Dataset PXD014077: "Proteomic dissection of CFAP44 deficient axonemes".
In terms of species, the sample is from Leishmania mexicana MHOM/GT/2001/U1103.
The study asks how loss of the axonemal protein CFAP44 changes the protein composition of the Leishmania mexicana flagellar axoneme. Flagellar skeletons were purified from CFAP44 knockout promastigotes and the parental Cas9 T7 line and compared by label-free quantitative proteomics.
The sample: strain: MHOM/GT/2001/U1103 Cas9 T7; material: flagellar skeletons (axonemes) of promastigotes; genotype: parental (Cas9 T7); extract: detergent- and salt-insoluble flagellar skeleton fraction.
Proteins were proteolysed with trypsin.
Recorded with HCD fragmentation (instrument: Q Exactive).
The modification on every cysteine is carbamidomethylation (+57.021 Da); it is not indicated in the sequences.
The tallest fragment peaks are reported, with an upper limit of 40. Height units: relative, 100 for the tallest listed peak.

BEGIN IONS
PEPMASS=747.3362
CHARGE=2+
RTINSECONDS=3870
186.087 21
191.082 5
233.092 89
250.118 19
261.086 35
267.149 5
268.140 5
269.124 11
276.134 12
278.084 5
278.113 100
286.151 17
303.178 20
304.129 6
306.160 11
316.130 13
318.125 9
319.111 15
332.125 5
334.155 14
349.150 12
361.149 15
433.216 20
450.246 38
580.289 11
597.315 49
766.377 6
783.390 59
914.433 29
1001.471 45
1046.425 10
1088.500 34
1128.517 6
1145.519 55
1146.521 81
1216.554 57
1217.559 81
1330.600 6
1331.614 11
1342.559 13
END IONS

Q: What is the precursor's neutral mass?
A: 1492.658 Da, obtained as 2 × (m/z − 1.00728).

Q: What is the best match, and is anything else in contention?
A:
1. YNAGSSMWFFQR (very high)

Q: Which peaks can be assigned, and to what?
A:
internal NA: 186.087
a(2): 250.118
b(2)-NH3: 261.086
internal FQ: 276.134
b(2): 278.113
y(2)-NH3: 286.151
y(2): 303.178
internal WF-CO: 306.160
internal MW: 318.125
b(3)-NH3: 332.125
internal WF: 334.155
b(3): 349.150
y(3)-NH3: 433.216
y(3): 450.246
y(4)-NH3: 580.289
y(4): 597.315
y(5): 783.390
y(6): 914.433
y(7): 1001.471
y(8): 1088.500
y(9): 1145.519
y(10): 1216.554
y(10)+i: 1217.559
y(11): 1330.600

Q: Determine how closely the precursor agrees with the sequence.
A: The computed m/z is 747.3352; the error is therefore +1.4 ppm.

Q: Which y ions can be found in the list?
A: y2, y3, y4, y5, y6, y7, y8, y9, y10 and y11.